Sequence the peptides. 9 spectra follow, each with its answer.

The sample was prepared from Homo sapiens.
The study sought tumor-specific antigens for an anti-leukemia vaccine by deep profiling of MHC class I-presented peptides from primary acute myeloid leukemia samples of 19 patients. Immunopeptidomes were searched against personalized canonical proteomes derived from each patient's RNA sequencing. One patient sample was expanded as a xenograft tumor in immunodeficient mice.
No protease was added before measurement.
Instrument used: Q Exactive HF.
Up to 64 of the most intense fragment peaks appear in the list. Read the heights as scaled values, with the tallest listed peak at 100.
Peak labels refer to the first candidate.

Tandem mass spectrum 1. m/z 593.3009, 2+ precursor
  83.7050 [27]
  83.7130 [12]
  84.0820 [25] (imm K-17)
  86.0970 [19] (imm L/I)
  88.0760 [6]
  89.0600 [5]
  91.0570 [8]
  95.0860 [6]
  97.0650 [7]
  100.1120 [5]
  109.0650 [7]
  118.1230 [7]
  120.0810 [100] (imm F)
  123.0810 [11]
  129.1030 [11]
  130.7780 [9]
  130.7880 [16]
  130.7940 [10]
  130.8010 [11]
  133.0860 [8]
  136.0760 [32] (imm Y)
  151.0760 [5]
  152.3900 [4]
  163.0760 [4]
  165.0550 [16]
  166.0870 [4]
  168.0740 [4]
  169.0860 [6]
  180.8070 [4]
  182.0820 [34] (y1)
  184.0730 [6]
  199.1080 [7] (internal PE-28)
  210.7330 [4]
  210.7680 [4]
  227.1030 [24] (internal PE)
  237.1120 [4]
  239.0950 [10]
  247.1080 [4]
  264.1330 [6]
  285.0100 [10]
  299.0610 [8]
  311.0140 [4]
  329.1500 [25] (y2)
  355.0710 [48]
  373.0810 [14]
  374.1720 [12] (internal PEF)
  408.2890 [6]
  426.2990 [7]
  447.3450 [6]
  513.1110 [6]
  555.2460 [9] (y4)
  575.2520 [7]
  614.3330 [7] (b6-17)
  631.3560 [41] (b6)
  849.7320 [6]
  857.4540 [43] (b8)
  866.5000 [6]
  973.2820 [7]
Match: KQFGGLPEFY
Conf.: probable, 90%
Formula: C58H80N12O15; Calculated mass: 1184.5866 Da; Share of listed intensity explained: 50%; Order taken from the database: K1-L6, P7-E8

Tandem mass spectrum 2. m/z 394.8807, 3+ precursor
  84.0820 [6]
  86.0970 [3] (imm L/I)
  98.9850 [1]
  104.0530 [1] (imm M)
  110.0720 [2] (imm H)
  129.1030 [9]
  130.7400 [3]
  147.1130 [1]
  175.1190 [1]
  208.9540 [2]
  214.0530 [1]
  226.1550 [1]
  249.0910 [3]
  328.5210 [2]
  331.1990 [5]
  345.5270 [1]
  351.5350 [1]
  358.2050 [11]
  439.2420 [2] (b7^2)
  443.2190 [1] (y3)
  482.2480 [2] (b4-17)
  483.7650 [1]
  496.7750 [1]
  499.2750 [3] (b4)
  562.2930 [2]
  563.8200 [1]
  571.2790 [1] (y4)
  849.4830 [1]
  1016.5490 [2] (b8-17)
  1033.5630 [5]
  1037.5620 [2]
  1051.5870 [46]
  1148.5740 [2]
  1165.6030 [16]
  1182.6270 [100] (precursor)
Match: RRGEIQHRM
Conf.: probable, 90%
Formula: C47H83N21O13S; Calculated mass: 1181.6200 Da; Share of listed intensity explained: 48%; Order taken from the database: R1-E4, R8-M9

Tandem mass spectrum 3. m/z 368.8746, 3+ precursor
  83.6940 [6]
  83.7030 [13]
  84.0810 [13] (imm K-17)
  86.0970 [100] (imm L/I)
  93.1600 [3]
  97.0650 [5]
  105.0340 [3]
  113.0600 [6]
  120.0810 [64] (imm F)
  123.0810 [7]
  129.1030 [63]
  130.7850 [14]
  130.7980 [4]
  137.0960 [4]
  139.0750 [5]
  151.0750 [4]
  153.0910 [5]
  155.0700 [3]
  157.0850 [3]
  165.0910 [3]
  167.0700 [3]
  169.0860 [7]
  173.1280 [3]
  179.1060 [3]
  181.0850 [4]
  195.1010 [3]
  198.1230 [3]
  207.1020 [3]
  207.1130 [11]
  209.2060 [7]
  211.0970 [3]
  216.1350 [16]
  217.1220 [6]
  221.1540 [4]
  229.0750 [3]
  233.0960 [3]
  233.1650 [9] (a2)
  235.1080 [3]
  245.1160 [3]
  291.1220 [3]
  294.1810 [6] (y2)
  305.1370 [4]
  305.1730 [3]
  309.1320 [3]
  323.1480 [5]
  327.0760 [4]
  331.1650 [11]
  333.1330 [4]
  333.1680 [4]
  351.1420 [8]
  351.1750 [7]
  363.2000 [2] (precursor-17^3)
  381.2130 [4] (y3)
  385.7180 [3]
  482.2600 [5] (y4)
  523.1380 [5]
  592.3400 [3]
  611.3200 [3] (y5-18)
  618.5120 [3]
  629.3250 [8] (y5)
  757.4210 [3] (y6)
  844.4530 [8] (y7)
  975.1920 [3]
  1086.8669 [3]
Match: IFSKFTSKF
Conf.: confident, 99%
Formula: C55H81N11O13; Calculated mass: 1103.6015 Da; Share of listed intensity explained: 42%; Order taken from the database: I1-F2, K8-F9

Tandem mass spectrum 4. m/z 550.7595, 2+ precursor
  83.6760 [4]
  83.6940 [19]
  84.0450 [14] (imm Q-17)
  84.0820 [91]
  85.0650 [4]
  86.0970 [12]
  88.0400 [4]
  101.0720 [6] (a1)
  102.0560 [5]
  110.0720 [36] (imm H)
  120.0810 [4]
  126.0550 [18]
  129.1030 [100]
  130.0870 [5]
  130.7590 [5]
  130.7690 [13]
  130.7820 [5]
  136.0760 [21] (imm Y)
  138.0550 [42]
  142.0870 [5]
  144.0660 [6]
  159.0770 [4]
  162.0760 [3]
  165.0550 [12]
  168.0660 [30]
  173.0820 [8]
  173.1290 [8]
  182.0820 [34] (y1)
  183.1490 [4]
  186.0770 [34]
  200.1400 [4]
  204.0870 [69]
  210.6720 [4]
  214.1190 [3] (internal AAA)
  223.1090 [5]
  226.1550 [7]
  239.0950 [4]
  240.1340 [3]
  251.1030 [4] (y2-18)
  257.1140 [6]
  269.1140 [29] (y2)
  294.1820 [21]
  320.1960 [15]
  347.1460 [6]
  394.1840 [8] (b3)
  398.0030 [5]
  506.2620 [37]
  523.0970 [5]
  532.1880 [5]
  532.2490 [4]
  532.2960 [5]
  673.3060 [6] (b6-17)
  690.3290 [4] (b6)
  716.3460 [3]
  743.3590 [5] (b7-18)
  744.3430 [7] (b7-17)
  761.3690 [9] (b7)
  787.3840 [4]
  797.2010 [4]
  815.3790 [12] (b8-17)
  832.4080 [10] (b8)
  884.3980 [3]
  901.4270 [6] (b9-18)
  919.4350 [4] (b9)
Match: QQHPQAAASY
Conf.: confident, 99%
Formula: C47H69N15O16; Calculated mass: 1099.5047 Da; Share of listed intensity explained: 25%; Order taken from the database: Q1-H3, P4-A6

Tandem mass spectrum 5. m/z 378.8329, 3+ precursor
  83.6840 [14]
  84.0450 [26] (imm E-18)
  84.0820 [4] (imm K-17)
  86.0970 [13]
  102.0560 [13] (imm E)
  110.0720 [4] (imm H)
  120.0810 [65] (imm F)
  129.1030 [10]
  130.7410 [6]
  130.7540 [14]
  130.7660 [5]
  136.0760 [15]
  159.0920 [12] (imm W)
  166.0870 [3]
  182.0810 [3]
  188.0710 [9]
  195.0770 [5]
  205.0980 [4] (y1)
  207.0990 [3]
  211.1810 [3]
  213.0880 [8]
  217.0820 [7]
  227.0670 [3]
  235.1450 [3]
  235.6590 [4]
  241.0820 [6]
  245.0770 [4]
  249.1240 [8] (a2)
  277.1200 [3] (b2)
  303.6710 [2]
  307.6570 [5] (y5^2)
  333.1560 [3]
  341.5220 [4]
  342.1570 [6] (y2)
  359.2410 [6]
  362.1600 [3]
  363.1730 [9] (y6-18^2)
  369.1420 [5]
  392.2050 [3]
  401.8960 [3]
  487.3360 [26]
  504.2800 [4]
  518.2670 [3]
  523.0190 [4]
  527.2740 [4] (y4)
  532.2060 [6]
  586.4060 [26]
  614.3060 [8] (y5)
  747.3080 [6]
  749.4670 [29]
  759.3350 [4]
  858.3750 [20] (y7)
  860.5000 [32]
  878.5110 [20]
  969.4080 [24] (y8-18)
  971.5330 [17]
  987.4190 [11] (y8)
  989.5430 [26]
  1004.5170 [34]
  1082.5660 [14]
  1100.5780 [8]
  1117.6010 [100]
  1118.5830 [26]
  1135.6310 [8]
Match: FEDESGKHW
Conf.: confident, 99%
Formula: C51H67N13O17; Calculated mass: 1133.4778 Da; Share of listed intensity explained: 29%; Order taken from the database: D3-E4, G6-K7

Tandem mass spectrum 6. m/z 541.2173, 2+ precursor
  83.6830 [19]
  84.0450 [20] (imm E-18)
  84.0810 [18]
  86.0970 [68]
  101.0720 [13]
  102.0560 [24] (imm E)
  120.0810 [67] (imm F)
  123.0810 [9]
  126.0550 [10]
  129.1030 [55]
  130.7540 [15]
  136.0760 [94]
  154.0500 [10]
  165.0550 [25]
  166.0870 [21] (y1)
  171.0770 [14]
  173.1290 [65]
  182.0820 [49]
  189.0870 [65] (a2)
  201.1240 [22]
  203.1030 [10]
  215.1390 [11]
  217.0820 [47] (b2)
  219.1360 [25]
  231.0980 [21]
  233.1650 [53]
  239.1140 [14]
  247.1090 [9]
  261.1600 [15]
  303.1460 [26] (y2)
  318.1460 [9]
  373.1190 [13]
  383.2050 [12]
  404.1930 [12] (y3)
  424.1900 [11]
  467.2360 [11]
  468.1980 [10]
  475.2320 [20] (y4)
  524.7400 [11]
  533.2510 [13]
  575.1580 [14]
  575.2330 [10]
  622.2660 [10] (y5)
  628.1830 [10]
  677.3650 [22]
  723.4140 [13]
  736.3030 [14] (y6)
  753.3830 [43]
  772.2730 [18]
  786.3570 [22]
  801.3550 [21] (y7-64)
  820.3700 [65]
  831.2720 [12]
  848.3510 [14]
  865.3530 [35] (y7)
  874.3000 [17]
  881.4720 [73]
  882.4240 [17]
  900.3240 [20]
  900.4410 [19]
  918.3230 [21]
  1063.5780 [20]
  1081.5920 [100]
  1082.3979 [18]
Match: SEENM(ox)ATHF
Conf.: confident, 99%
Formula: C44H64N12O18S; Calculated mass: 1080.4182 Da; Share of listed intensity explained: 23%; Order taken from the database: S1-E2

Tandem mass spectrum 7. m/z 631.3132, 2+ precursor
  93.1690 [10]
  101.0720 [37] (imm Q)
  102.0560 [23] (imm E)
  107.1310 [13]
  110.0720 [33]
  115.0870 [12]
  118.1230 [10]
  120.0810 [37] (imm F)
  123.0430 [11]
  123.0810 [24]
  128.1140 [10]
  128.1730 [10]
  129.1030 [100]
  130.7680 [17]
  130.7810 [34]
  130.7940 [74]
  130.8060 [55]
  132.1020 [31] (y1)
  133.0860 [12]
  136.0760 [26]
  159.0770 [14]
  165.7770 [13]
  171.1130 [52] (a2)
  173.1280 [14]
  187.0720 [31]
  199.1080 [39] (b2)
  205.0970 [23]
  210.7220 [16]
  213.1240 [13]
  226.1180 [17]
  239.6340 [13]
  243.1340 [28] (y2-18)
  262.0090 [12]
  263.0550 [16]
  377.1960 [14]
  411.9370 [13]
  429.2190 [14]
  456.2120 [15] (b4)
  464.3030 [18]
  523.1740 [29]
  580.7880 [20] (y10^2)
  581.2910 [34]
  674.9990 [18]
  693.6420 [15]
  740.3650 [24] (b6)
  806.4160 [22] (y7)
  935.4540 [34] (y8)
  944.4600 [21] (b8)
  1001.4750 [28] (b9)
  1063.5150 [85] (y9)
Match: TPQERQGFGEL
Conf.: confident, 99%
Formula: C54H84N16O19; Calculated mass: 1260.6099 Da; Share of listed intensity explained: 39%; Order taken from the database: R5-Q6, G7-F8

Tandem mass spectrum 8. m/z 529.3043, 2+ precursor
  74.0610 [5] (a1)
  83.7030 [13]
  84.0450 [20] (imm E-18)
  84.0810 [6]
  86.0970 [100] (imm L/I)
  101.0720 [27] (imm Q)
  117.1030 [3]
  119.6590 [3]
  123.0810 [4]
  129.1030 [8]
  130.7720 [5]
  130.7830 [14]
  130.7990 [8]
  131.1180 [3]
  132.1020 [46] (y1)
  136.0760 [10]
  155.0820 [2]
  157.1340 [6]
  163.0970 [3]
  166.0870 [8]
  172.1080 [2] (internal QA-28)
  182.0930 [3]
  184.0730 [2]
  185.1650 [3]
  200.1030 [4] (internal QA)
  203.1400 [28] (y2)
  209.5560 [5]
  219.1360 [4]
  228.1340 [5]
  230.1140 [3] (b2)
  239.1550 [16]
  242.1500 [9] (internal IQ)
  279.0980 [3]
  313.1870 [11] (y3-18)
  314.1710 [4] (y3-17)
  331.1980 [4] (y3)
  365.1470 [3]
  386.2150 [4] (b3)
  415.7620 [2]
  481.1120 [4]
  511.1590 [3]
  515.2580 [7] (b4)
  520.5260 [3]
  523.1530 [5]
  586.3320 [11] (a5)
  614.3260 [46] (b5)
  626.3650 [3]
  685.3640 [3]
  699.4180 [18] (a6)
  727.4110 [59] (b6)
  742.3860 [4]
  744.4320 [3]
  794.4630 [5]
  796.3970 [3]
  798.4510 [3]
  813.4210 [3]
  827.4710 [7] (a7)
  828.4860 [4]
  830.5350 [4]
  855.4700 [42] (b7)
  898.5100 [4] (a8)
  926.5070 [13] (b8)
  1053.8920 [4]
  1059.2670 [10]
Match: TQREVIQAL
Conf.: confident, 99%
Formula: C45H80N14O15; Calculated mass: 1056.5928 Da; Share of listed intensity explained: 70%; Order taken from the database: T1-Q2

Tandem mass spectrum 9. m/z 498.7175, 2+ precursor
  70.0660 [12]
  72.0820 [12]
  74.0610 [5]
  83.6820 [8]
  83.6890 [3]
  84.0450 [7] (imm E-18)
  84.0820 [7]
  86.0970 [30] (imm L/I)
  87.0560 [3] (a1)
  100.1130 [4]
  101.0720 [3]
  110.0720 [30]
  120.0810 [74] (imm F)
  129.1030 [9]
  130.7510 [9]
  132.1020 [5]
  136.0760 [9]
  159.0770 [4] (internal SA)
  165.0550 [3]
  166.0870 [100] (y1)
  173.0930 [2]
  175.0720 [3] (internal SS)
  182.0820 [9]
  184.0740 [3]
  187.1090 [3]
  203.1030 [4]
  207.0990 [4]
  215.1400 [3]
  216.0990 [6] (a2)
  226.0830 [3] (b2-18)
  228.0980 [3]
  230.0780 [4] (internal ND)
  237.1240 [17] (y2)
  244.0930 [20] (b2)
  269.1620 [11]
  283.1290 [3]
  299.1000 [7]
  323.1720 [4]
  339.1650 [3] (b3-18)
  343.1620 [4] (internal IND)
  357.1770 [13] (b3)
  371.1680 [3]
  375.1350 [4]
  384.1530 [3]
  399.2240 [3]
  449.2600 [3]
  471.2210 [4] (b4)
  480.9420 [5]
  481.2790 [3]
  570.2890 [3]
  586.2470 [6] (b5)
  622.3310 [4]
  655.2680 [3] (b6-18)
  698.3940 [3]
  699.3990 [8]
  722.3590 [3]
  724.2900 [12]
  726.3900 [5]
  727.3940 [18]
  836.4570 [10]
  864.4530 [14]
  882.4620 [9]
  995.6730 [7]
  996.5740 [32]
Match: NEINDSSAF
Conf.: confident, 99%
Formula: C41H61N11O18; Calculated mass: 995.4196 Da; Share of listed intensity explained: 48%; Order taken from the database: N1-E2